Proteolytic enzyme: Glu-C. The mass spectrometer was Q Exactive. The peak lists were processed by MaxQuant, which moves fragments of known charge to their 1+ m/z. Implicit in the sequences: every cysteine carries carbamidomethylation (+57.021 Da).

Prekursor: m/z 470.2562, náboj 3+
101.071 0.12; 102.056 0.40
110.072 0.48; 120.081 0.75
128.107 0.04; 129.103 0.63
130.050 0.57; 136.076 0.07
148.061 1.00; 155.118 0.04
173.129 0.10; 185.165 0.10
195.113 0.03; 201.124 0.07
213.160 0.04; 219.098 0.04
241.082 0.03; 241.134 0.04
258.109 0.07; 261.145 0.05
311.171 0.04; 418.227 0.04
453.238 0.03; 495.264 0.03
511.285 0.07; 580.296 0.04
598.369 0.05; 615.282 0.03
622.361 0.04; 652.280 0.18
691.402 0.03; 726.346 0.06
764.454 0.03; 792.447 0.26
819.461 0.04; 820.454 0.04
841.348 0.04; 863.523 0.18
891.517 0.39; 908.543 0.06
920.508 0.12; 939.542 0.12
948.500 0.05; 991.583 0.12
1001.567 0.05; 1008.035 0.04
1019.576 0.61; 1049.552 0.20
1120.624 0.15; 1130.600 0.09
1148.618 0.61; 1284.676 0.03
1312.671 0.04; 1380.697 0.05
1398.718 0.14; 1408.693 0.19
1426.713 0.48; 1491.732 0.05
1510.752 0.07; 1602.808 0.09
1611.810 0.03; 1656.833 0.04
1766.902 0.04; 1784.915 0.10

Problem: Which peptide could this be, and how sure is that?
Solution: VTQLRHGVQELE
ID confidence: 99%

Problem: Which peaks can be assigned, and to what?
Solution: 148.061 y(1), 261.145 y(2), 201.124 b(2), 598.369 b(5), 792.447 b(7), 891.517 b(8), 1019.576 b(9), 1148.618 b(10), 130.050 y(1)-H2O, 311.171 b(3)-H2O, 1001.567 b(9)-H2O, 1130.600 b(10)-H2O, 173.129 a(2), 764.454 a(7), 863.523 a(8), 991.583 a(9), 1120.624 a(10), 258.109 internal-QE, 101.071 Imm-Q, 102.056 Imm-E, 110.072 Imm-H